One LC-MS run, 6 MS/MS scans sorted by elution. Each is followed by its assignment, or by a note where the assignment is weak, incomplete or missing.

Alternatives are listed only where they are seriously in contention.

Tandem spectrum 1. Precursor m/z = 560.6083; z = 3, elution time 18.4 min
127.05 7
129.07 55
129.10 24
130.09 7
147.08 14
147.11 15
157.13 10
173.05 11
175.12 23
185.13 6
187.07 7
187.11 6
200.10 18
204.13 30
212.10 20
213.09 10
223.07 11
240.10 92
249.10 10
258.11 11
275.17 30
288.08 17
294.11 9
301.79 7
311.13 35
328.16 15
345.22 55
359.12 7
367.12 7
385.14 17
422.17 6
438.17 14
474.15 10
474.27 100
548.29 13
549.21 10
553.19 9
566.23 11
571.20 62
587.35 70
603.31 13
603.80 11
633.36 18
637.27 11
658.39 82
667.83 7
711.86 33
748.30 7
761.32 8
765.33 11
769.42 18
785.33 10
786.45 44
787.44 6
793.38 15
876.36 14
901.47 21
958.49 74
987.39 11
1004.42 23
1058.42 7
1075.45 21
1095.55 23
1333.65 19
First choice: EQAQQHGN[Deamidated]QALEGLR (highly likely)
Molecular formula: C68H110N24O26 | Bond coverage: 10 of 14 | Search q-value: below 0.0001
Interpreted peaks:
127.05 7 ?
129.07 55 ?
129.10 24 ?
130.09 7 ?
147.08 14 ?
147.11 15 ?
157.13 10 int AL-CO
173.05 11 int GN[Deamidated]
175.12 23 y1
185.13 6 int AL
187.07 7 int EG
187.11 6 ?
200.10 18 int QA
204.13 30 ?
212.10 20 ?
213.09 10 ?
223.07 11 ?
240.10 92 b2-H2O
249.10 10 ?
258.11 11 b2
275.17 30 ?
288.08 17 ?
294.11 9 ?
301.79 7 ?
311.13 35 b3-H2O
328.16 15 int QAQ
345.22 55 y3
359.12 7 ?
367.12 7 ?
385.14 17 ?
422.17 6 ?
438.17 14 int QHGN[Deamidated]
474.15 10 ?
474.27 100 y4
548.29 13 ?
549.21 10 ?
553.19 9 ?
566.23 11 ?
571.20 62 ?
587.35 70 y5
603.31 13 y11-H2O++
603.80 11 y11-NH3++
633.36 18 ?
637.27 11 ?
658.39 82 y6
667.83 7 y12-NH3++
711.86 33 y13++
748.30 7 ?
761.32 8 b7-H2O
765.33 11 ?
769.42 18 y7-NH3
785.33 10 ?
786.45 44 y7
787.44 6 ?
793.38 15 ?
876.36 14 b8-H2O
901.47 21 y8
958.49 74 y9
987.39 11 ?
1004.42 23 b9-H2O
1058.42 7 ?
1075.45 21 b10-H2O
1095.55 23 y10
1333.65 19 y12-H2O

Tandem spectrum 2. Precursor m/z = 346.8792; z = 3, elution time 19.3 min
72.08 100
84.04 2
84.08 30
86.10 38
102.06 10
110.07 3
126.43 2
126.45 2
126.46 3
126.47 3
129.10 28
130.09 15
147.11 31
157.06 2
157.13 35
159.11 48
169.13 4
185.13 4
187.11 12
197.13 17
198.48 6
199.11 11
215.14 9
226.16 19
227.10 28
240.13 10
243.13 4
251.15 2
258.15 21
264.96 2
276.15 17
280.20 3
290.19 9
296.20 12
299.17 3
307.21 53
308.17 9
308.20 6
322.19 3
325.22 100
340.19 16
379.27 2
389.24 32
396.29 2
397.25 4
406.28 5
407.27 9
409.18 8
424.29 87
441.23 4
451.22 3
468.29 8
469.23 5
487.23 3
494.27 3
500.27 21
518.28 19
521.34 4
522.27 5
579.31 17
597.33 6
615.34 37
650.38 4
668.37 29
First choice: KPVVPELEK (almost certain)
Molecular formula: C48H83N11O14 | Bond coverage: 7 of 8 | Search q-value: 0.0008
Interpreted peaks:
72.08 100 immonium V
84.04 2 immonium E-H2O
84.08 30 immonium K-NH3
86.10 38 immonium L/I
102.06 10 immonium E
110.07 3 ?
126.43 2 ?
126.45 2 ?
126.46 3 ?
126.47 3 ?
129.10 28 y1-H2O
130.09 15 y1-NH3
147.11 31 y1
157.06 2 ?
157.13 35 ?
159.11 48 ?
169.13 4 int PV-CO
185.13 4 ?
187.11 12 ?
197.13 17 int PV
198.48 6 ?
199.11 11 int PE-CO
215.14 9 int EL-CO
226.16 19 b2
227.10 28 int PE
240.13 10 ?
243.13 4 int EL
251.15 2 ?
258.15 21 y2-H2O
264.96 2 ?
276.15 17 y2
280.20 3 ?
290.19 9 ?
296.20 12 int PVV
299.17 3 y5-H2O++
307.21 53 b3-H2O
308.17 9 y5++
308.20 6 ?
322.19 3 ?
325.22 100 b3
340.19 16 int PEL
379.27 2 ?
389.24 32 y3
396.29 2 a4
397.25 4 ?
406.28 5 b4-H2O
407.27 9 b4-NH3
409.18 8 ?
424.29 87 b4
441.23 4 ?
451.22 3 ?
468.29 8 ?
469.23 5 int PELE
487.23 3 ?
494.27 3 ?
500.27 21 y4-H2O
518.28 19 y4
521.34 4 b5
522.27 5 ?
579.31 17 ?
597.33 6 y5-H2O
615.34 37 y5
650.38 4 ?
668.37 29 ?

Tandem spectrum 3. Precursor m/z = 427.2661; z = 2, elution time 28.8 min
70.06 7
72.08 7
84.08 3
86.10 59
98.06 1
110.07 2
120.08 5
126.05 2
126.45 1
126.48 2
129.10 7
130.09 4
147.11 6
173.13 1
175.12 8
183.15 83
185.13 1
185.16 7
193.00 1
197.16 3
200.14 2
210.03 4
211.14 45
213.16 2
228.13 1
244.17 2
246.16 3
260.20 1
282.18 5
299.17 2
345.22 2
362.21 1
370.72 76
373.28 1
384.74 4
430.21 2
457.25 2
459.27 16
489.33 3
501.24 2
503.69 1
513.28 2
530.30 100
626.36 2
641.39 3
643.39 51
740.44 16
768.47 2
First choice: LPIANVAR (almost certain)
Molecular formula: C38H68N12O10 | Bond coverage: 7 of 7 | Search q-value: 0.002
Interpreted peaks:
70.06 7 ?
72.08 7 immonium V
84.08 3 ?
86.10 59 immonium L/I
98.06 1 ?
110.07 2 ?
120.08 5 ?
126.05 2 ?
126.45 1 ?
126.48 2 ?
129.10 7 ?
130.09 4 ?
147.11 6 ?
173.13 1 ?
175.12 8 y1
183.15 83 a2
185.13 1 ?
185.16 7 ?
193.00 1 ?
197.16 3 ?
200.14 2 ?
210.03 4 ?
211.14 45 b2
213.16 2 ?
228.13 1 ?
244.17 2 ?
246.16 3 y2
260.20 1 ?
282.18 5 int PIA
299.17 2 int IAN
345.22 2 y3
362.21 1 y7-NH3++
370.72 76 y7++
373.28 1 ?
384.74 4 ?
430.21 2 ?
457.25 2 ?
459.27 16 y4
489.33 3 ?
501.24 2 ?
503.69 1 ?
513.28 2 y5-NH3
530.30 100 y5
626.36 2 y6-NH3
641.39 3 ?
643.39 51 y6
740.44 16 y7
768.47 2 ?

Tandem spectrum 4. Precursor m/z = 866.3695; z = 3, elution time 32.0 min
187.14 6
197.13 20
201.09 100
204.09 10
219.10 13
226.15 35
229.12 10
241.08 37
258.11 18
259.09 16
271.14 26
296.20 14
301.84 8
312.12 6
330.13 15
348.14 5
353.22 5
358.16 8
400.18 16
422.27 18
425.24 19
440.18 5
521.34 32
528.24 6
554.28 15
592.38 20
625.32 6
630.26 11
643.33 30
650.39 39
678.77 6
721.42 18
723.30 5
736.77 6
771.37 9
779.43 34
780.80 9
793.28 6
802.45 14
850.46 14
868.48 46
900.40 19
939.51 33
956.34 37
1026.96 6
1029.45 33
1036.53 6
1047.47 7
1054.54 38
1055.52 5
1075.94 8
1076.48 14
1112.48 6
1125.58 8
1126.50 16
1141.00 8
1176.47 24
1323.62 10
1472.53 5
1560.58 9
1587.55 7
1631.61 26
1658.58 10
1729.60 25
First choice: AAQEGAKDEEM[Oxidation]T[Phospho]DADAPKPVVEEA (almost certain)
Molecular formula: C103H166N27O47PS | Bond coverage: 15 of 23 | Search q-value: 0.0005
Interpreted peaks:
187.14 6 ?
197.13 20 int PV
201.09 100 y2-H2O
204.09 10 ?
219.10 13 y2
226.15 35 int PK
229.12 10 int VE
241.08 37 int EE-H2O
258.11 18 int QE
259.09 16 int EE
271.14 26 b3
296.20 14 int PVV
301.84 8 ?
312.12 6 ?
330.13 15 y3-H2O
348.14 5 y3
353.22 5 ?
358.16 8 int VEE
400.18 16 b4
422.27 18 int PKPV
425.24 19 int PVVE
440.18 5 b5-NH3
521.34 32 int PKPVV
528.24 6 b6
554.28 15 y11-H2O++
592.38 20 ?
625.32 6 y6-H2O
630.26 11 b12-H3PO4++
643.33 30 y6
650.39 39 int PKPVVE
678.77 6 ?
721.42 18 ?
723.30 5 b14-H3PO4++
736.77 6 b13++
771.37 9 b8
779.43 34 ?
780.80 9 b15-H3PO4++
793.28 6 ?
802.45 14 ?
850.46 14 y8-H2O
868.48 46 y8
900.40 19 b9
939.51 33 y9
956.34 37 ?
1026.96 6 b20-H3PO4++
1029.45 33 b10
1036.53 6 y10-H2O
1047.47 7 ?
1054.54 38 y10
1055.52 5 ?
1075.94 8 b20++
1076.48 14 b21-H3PO4++
1112.48 6 ?
1125.58 8 y11
1126.50 16 ?
1141.00 8 ?
1176.47 24 b11
1323.62 10 ?
1472.53 5 b13
1560.58 9 ?
1587.55 7 ?
1631.61 26 ?
1658.58 10 b15
1729.60 25 ?

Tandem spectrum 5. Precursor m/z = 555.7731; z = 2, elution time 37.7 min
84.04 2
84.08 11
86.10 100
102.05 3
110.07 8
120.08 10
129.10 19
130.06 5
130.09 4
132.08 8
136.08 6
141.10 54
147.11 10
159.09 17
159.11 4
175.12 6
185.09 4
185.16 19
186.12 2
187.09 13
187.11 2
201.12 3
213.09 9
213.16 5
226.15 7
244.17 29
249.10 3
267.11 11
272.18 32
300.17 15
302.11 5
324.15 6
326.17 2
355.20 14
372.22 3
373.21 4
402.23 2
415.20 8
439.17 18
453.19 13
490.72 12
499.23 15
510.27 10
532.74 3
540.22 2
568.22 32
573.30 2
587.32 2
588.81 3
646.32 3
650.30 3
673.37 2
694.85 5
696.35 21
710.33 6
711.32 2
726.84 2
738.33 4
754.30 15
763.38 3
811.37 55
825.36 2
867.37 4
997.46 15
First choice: LWDWHEPK (almost certain)
Molecular formula: C54H71N13O13 | Bond coverage: 7 of 7 | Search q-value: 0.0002
Interpreted peaks:
84.04 2 immonium E-H2O
84.08 11 immonium K-NH3
86.10 100 immonium L/I
102.05 3 immonium E
110.07 8 immonium H
120.08 10 ?
129.10 19 y1-H2O
130.06 5 ?
130.09 4 y1-NH3
132.08 8 ?
136.08 6 ?
141.10 54 ?
147.11 10 y1
159.09 17 immonium W
159.11 4 ?
175.12 6 ?
185.09 4 ?
185.16 19 ?
186.12 2 ?
187.09 13 ?
187.11 2 ?
201.12 3 ?
213.09 9 ?
213.16 5 ?
226.15 7 y2-H2O
244.17 29 y2
249.10 3 int HE-H2O
267.11 11 int HE
272.18 32 a2
300.17 15 b2
302.11 5 int WD
324.15 6 int WH
326.17 2 ?
355.20 14 y3-H2O
372.22 3 ?
373.21 4 y3
402.23 2 ?
415.20 8 b3
439.17 18 int DWH
453.19 13 int WHE
490.72 12 y7-NH3++
499.23 15 y7++
510.27 10 y4
532.74 3 ?
540.22 2 ?
568.22 32 int DWHE
573.30 2 ?
587.32 2 ?
588.81 3 ?
646.32 3 ?
650.30 3 ?
673.37 2 ?
694.85 5 ?
696.35 21 y5
710.33 6 ?
711.32 2 ?
726.84 2 ?
738.33 4 b5
754.30 15 ?
763.38 3 ?
811.37 55 y6
825.36 2 ?
867.37 4 b6
997.46 15 y7

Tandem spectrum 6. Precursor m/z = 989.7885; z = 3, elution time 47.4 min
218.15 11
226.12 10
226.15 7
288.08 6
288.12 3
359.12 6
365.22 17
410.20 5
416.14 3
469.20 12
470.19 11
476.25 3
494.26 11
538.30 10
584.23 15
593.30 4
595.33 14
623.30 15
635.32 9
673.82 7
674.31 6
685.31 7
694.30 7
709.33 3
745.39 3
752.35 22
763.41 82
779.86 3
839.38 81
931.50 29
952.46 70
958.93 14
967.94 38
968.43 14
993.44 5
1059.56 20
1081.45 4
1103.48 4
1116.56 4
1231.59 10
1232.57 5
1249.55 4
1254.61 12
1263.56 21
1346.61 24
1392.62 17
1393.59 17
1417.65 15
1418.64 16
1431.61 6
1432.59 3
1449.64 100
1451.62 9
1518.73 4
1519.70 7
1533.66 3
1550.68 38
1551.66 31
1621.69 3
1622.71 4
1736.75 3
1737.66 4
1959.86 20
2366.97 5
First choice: KPSGPAGPAPAGAGDDATGED[Dehydrated]DVLSEEEFAK (about even) or KPSGPAGPAPAGAGDDATGEDD[Dehydrated]VLSEEEFAK (about even)
Too few site-determining ions to place the modification firmly.
Interpreted peaks for the leading candidate:
218.15 11 y2
226.12 10 int GPA
226.15 7 b2
288.08 6 int GDD
288.12 3 int DAT
359.12 6 int AGDD
365.22 17 y3
410.20 5 int PSGPA
416.14 3 ?
469.20 12 int PAGAGD
470.19 11 ?
476.25 3 y4-H2O
494.26 11 y4
538.30 10 b6
584.23 15 ?
593.30 4 ?
595.33 14 b7
623.30 15 y5
635.32 9 ?
673.82 7 b16++
674.31 6 ?
685.31 7 ?
694.30 7 ?
709.33 3 b17++
745.39 3 b9-H2O
752.35 22 y6
763.41 82 b9
779.86 3 b19-NH3++
839.38 81 y7
931.50 29 b11
952.46 70 y8
958.93 14 b22++
967.94 38 ?
968.43 14 ?
993.44 5 ?
1059.56 20 b13
1081.45 4 ?
1103.48 4 ?
1116.56 4 b14
1231.59 10 b15
1232.57 5 ?
1249.55 4 ?
1254.61 12 ?
1263.56 21 y11
1346.61 24 b16
1392.62 17 y12
1393.59 17 ?
1417.65 15 b17
1418.64 16 ?
1431.61 6 y13-H2O
1432.59 3 y13-NH3
1449.64 100 y13
1451.62 9 ?
1518.73 4 b18
1519.70 7 ?
1533.66 3 y14-NH3
1550.68 38 y14
1551.66 31 ?
1621.69 3 ?
1622.71 4 ?
1736.75 3 y16
1737.66 4 ?
1959.86 20 ?
2366.97 5 ?

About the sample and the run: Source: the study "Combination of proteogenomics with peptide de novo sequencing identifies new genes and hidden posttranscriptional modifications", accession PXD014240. The sample was taken from Sordaria macrospora. Proteins were digested with trypsin.